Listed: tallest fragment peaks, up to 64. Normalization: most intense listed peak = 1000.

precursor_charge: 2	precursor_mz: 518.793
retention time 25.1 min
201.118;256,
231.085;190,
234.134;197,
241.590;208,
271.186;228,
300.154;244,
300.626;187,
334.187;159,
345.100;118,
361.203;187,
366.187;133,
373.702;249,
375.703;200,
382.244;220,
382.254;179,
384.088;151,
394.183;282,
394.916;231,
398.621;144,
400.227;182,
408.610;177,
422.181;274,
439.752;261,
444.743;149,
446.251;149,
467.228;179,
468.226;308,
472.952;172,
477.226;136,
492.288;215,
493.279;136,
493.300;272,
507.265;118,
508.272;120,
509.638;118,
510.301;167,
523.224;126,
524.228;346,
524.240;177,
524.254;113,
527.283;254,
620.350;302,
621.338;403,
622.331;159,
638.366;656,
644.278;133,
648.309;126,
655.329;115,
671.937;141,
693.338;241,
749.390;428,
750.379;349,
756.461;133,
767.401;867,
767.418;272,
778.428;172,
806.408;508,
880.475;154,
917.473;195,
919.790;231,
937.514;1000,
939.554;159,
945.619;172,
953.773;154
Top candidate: VGLEQQHLL, 99%
Modifications: none
Formula: C46H77N13O14
Calculated mass: 1035.5713 Da
Cleavages seen: 6 of 8
From protein: Tumor necrosis factor receptor superfamily member 1B (Tnfrsf1b, P25119)
Protein positions: 313-321
Neutral mass: 1035.571 Da
Marked peaks:
382.244 → y3
510.301 → y4
638.366 → y5
767.401 → y6
880.475 → y7
937.514 → y8
527.283 → b5
655.329 → b6
492.288 → y4-H2O
493.279 → y4-NH3
621.338 → y5-NH3
749.390 → y6-H2O
750.379 → y6-NH3
300.154 → int(GLE)
394.183 → int(QQH)
507.265 → int(QQHL)
523.224 → int(EQQH)

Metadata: Origin (species): Mus musculus. The sample: material: plasma; extract: endogenous peptide extract. Digestion: none; peptides measured without protease treatment. The experiment used timsTOF HT as its mass spectrometer.